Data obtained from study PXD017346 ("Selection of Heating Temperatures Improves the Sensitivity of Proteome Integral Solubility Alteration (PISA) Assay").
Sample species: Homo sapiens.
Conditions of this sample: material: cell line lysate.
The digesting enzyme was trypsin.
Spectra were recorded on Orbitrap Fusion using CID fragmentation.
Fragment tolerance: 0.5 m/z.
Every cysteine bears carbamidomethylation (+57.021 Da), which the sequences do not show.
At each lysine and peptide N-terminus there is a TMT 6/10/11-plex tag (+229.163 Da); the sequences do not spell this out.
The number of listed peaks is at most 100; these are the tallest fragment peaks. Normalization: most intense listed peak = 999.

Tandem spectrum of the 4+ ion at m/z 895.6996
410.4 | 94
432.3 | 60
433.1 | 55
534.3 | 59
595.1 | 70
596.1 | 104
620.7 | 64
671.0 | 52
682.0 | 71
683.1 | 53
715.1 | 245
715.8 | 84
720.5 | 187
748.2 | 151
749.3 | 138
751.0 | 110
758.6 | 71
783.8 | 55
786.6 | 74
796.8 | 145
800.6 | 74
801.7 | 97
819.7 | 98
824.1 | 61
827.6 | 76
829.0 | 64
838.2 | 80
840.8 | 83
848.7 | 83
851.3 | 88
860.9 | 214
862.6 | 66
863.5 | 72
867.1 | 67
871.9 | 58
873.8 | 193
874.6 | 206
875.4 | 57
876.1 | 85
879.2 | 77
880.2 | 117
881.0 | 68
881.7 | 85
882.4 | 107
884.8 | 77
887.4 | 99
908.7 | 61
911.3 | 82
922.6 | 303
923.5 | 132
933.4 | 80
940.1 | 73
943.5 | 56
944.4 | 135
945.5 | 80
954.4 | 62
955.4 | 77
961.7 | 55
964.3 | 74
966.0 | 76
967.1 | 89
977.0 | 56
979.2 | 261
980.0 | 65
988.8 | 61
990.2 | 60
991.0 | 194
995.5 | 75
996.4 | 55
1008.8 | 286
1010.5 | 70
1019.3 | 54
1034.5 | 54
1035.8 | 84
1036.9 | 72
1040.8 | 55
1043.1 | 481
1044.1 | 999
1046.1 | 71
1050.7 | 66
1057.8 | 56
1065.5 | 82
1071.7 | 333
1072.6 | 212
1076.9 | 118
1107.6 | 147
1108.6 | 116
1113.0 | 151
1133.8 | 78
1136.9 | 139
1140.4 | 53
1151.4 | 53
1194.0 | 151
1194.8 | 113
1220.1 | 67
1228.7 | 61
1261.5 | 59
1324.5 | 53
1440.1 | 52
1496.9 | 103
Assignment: MTKPPVQEMVDELQGPFSYDFSYWAR
Confidence in the match: 99%
Alternatives: -
PTMs: only the fixed ones; Elemental formula: C159[13C]8H245N35[15N]2O46S2; Theoretical neutral mass: 3578.7620 Da; Mass error: +2.0 ppm; Backbone bonds with an ion: 12 of 25; Neutral mass: 3578.769 Da
Assigned peaks: 410.4 (b3^2) | 432.3 (y3) | 751.0 (b9^2) | 801.7 (b3-18) | 819.7 (b3) | 922.6 (b12^2) | 933.4 (y15^2) | 944.4 (y7) | 945.5 (y7 13C) | 979.2 (b13^2) | 991.0 (y16^2) | 1040.8 (y17^2) | 1043.1 (b14^2) | 1071.7 (b15^2) | 1107.6 (y8) | 1108.6 (y8 13C) | 1194.0 (b17^2)